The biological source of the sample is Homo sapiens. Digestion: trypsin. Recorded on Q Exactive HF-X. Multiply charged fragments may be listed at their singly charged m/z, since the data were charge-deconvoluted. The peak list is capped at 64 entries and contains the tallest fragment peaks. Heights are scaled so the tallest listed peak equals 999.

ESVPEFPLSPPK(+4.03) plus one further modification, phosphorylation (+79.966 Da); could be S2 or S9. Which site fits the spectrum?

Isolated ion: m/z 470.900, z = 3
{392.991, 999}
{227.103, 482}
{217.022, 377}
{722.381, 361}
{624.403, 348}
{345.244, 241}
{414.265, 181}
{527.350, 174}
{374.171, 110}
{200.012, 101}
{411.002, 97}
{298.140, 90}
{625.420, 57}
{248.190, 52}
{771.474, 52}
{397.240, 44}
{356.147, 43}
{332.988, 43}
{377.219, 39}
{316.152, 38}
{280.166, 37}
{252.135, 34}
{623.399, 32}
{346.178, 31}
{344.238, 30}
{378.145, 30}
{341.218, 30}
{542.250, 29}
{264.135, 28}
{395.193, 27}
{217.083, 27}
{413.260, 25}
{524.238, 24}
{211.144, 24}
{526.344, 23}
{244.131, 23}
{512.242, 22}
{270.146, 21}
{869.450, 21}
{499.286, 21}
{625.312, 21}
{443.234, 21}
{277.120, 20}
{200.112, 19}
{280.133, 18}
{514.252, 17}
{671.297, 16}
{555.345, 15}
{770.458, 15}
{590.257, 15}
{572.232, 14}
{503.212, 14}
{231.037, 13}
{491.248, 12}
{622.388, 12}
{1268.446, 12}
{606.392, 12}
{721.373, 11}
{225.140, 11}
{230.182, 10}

Localization to S9 is in line with b3 at 316.152, b5 at 542.250 and y6 at 722.381; localization to S2 is not. The peptide is ESVPEFPLS(+79.97)PPK(+4.03), with the modification on S9.

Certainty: 0.99
Fragment matches: 217.083 -> b2; 230.182 -> y2-18; 248.190 -> y2; 298.140 -> b3-18; 316.152 -> b3; 345.244 -> y3; 374.171 -> internal-PEF; 378.145 -> internal-PLS(+79.97); 395.193 -> b4-18; 414.265 -> y4-98; 499.286 -> y9-98^2+; 512.242 -> y4; 514.252 -> a5; 524.238 -> b5-18; 527.350 -> y5-98; 542.250 -> b5; 624.403 -> y6-98; 671.297 -> b6-18; 722.381 -> y6; 771.474 -> y7-98; 869.450 -> y7